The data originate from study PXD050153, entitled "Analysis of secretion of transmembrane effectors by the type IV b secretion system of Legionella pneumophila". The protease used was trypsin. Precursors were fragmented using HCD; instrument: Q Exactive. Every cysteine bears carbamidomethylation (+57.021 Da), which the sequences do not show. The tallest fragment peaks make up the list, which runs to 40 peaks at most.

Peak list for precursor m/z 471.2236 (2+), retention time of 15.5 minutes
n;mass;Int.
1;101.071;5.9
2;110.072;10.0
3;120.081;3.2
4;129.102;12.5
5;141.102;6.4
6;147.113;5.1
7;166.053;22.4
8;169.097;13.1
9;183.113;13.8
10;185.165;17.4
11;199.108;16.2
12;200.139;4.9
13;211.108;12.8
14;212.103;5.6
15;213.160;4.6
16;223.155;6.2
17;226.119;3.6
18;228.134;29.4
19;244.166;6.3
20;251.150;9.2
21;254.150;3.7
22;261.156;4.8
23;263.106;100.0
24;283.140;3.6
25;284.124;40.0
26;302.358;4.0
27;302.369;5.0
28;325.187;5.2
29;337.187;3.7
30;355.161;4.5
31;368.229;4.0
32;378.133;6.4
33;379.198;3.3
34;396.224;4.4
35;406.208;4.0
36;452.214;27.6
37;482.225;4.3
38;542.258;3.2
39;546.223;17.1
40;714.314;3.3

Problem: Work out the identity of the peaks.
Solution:
| m/z | ion |
|---|---|
| 166.053 | y1 |
| 263.106 | y2 |
| 378.133 | y3 |
| 546.223 | y5 |
| 714.314 | y7 |
| 228.134 | b2 |
| 325.187 | b3 |
| 396.224 | b4 |
| 199.108 | y2-CH4SO |
| 482.225 | y5-CH4SO |
| 211.108 | b2-NH3 |
| 379.198 | b4-NH3 |
| 200.139 | a2 |
| 368.229 | a4 |
| 141.102 | internal PA-CO |
| 169.097 | internal PA |
| 212.103 | internal NP |
| 283.140 | internal NPA |
| 284.124 | internal PAD |
| 337.187 | internal PAPA |
| 355.161 | internal APAD |
| 452.214 | internal PAPAD |

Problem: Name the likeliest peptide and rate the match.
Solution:
1) LNPAPADPM(ox): confident

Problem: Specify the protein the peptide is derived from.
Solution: Membrane protein insertase YidC (yidC, Q5ZR81), residues 489 to 497.